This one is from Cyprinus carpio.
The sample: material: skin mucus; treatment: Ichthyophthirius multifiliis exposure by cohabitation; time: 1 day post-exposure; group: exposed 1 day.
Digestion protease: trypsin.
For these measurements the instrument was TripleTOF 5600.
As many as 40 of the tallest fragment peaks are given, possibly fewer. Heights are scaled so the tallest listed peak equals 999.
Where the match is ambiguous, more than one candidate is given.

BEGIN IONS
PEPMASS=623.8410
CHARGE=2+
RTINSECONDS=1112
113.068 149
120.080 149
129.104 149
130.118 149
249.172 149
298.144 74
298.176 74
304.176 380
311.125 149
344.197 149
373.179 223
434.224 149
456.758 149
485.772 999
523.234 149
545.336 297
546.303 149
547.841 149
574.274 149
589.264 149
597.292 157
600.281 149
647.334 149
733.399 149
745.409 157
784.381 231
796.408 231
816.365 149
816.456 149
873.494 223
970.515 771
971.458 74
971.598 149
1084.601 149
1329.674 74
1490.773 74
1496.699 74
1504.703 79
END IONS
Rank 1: YIPGAAEKIER
How sure: near certain, 99%
Chemical formula: C56H91N15O17; Calculated mass: 1245.6717 Da; Matched intensity: 35%; Backbone bonds with an ion: 5 of 10; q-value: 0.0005; Neutral mass: 1245.667 Da
Peak identities: 485.772 (y9²⁺), 545.336 (y4), 745.409 (y6), 816.456 (y7), 873.494 (y8), 970.515 (y9)